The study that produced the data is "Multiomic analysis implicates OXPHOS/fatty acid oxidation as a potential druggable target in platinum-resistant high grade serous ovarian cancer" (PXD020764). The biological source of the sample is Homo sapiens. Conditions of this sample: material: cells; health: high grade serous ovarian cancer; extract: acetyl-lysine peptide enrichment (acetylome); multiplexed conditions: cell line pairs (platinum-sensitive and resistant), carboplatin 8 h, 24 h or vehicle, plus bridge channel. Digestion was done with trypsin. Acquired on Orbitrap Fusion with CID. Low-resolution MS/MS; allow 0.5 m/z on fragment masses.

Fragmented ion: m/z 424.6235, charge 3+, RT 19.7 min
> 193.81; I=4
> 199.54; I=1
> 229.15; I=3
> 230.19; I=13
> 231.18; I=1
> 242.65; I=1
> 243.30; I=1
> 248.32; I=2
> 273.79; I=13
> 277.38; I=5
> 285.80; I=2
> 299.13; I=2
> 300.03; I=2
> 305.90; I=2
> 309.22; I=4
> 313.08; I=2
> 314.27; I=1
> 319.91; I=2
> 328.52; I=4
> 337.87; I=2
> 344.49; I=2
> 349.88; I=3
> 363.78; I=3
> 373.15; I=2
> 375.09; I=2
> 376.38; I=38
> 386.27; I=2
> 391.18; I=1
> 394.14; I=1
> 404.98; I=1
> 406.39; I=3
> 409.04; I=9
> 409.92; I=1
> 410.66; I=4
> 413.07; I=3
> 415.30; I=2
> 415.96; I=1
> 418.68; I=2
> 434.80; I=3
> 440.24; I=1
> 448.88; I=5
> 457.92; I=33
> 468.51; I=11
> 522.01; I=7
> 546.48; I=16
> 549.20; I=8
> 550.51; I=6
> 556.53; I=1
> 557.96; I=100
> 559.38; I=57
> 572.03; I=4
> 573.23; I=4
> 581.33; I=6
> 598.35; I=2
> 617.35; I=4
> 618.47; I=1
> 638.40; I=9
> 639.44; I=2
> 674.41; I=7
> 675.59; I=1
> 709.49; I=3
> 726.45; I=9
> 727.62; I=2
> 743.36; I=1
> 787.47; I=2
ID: [+229.1629]-RVIGAK[+42.0106]K[+229.1629]
Assignment confidence: very high, 99%
Theoretical neutral mass: 1270.8491 Da | Explained intensity: 27% | Cleavages seen: 5 of 6 | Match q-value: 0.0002 | Protein match: Structural maintenance of chromosomes protein 3 (SMC3, Q9UQE7) | Position in protein: 100-106 | Species: Homo sapiens | Measured neutral mass: 1270.849 Da | Residues whose order the peaks leave open: V2-I3
Explained peaks: {"376.38": "y1", "546.48": "y2", "273.79": "y2++", "617.35": "y3", "309.22": "y3++", "674.41": "y4", "337.87": "y4++", "386.27": "b1", "726.45": "b5", "363.78": "b5++", "448.88": "b6++", "581.33": "b3-NH3", "638.40": "b4-NH3", "618.47": "y3 isotope", "639.44": "b4-NH3 isotope", "675.59": "y4 isotope", "727.62": "b5 isotope"}